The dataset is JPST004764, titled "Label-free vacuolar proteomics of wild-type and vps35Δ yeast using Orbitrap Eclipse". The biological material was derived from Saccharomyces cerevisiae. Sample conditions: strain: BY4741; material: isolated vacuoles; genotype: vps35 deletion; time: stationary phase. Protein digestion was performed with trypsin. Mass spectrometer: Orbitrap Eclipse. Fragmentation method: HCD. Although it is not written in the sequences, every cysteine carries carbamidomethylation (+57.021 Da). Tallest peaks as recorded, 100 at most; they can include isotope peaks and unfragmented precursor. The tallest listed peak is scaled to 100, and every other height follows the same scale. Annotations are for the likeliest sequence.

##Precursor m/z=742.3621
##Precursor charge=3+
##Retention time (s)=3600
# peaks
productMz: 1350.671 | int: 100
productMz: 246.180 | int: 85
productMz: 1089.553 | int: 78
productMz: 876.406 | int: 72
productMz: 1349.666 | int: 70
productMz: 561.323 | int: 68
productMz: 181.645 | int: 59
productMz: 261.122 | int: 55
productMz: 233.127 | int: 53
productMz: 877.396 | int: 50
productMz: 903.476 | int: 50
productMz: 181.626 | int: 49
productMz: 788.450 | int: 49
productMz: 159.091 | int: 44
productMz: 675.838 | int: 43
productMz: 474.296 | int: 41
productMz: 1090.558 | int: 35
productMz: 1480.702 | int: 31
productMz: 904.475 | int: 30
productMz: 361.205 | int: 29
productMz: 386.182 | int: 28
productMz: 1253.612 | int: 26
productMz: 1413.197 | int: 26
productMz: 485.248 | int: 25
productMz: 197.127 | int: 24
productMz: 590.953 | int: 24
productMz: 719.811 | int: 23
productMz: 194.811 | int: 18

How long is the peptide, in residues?
The peptide has 18 residues.

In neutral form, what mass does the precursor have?
Applying (m/z − 1.00728) × 3 yields 2224.064 Da.

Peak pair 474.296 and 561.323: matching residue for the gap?
The gap is 87.027, which matches serine (S), residue mass 87.032.

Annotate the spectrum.
W immonium = 159.091 | PV internal = 197.127 | a2 = 233.127 | y2 = 246.180 | b2 = 261.122 | y3 = 361.205 | TFH internal = 386.182 | y4 = 474.296 | VTFH internal = 485.248 | y5 = 561.323 | y7 = 788.450 | b7 = 876.406 | y8 = 903.476 | y8 isotope = 904.475 | y9 = 1089.553 | y9 isotope = 1090.558 | y11 = 1349.666 | y11 isotope = 1350.671 | y12 = 1480.702

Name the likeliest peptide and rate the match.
{"YPVTFHMPYWDNISIDVK": "99%"}